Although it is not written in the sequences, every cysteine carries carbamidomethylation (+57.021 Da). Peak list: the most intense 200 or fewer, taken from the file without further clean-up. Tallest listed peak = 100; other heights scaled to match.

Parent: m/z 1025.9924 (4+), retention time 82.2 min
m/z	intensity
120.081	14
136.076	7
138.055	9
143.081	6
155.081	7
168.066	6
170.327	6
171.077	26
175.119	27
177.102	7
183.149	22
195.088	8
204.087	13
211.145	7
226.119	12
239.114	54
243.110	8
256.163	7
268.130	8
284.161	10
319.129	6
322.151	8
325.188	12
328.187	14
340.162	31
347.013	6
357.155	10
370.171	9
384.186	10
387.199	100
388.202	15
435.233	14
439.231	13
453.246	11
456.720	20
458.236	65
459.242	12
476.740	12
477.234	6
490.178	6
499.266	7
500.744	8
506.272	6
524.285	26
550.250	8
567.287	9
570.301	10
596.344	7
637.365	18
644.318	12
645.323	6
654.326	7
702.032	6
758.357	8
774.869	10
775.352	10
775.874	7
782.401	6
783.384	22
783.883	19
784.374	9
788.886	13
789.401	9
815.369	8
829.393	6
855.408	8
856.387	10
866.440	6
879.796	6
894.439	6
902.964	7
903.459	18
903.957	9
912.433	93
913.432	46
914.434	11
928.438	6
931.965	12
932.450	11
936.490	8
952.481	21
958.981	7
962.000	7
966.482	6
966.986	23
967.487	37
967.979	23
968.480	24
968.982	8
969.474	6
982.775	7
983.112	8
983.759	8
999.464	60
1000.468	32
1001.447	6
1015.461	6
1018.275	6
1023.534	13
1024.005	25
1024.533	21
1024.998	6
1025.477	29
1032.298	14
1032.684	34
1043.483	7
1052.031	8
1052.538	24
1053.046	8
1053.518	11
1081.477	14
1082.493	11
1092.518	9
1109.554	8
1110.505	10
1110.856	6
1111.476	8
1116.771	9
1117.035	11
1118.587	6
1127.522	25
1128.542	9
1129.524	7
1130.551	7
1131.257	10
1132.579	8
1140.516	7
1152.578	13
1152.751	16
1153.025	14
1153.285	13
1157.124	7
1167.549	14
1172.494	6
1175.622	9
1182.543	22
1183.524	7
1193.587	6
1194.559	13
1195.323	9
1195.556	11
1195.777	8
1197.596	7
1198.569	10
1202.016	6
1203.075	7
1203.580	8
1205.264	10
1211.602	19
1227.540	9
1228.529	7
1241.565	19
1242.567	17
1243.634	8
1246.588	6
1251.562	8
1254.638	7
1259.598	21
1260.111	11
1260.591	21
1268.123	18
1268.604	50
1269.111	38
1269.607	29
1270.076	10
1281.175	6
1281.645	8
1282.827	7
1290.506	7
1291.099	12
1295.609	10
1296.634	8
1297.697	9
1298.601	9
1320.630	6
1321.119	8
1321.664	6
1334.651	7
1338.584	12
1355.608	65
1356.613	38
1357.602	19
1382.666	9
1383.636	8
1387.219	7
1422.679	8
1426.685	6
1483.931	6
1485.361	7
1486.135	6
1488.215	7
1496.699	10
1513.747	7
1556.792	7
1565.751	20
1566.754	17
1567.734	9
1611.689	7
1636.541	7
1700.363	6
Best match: THTIAINNAN[Deamidated]TFQHQLGALGCSANPINNQSPGNWAPDR
Assignment confidence: low
Alternative assignments: THTIAINN[Deamidated]ANTFQHQLGALGCSANPINNQSPGNWAPDR [very low]; THTIAIN[Deamidated]NANTFQHQLGALGCSANPINNQSPGNWAPDR [very low]
Localization is not certain.
Interpreted peaks under the best match: 387.199 [y3], 912.433 [y8], 458.236 [y4], 1355.608 [y12], 999.464 [y9], 239.114 [b2], 1268.604 [b24^2+], 913.432 [y8 13C], 1356.613 [y12 13C], 1269.111 [b24^2+ 13C], 967.487 [b18^2+], 1000.468 [y9 13C], 340.162 [b3], 1269.607 [b24^2+ 13C2], 175.119 [y1], 524.285 [b5], 1127.522 [y10], 1052.538 [b20^2+], 783.384 [y14^2+], 183.149 [int(PI-CO)], 1259.598 [b24-H2O^2+], 456.720 [y8^2+], 1565.751 [y14], 1241.565 [y11], 783.883 [y14^2+ 13C], 1211.602 [b23^2+], 637.365 [b6], 903.459 [b16^2+], 1242.567 [y11 13C], 1566.754 [y14 13C], 388.202 [y3 13C], 1167.549 [b22-NH3^2+], 120.081 [imm(F)], 435.233 [b4-H2O], 1152.578 [b11], 439.231 [int(NPIN)], 459.242 [y4 13C], 325.188 [int(NPI)], 1338.584 [y12-NH3], 931.965 [b17^2+], 644.318 [y5], 914.434 [y8 13C2], 453.246 [b4], 357.155 [int(NNQ)], 1110.505 [y10-NH3], 774.869 [y14-NH3^2+], 903.957 [b16^2+ 13C], 567.287 [int(PINNQ)], 784.374 [b22^3+], 370.171 [y3-NH3], 243.110 [int(NQ)], 815.369 [y7], 1053.046 [b20^2+ 13C], 758.357 [y6], 936.490 [b9], 322.151 [b3-H2O], 1203.580 [b23-NH3^2+ 13C], 654.326 [int(PINNQS)], 958.981 [b18-NH3^2+], 211.145 [int(PI)], 155.081 [int(PG)], 1203.075 [b23-NH3^2+], 645.323 [y5 13C], 702.032 [b20^3+], 506.272 [b5-H2O]

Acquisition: Proteolytic enzyme: trypsin. Source instrument: LTQ Orbitrap Velos.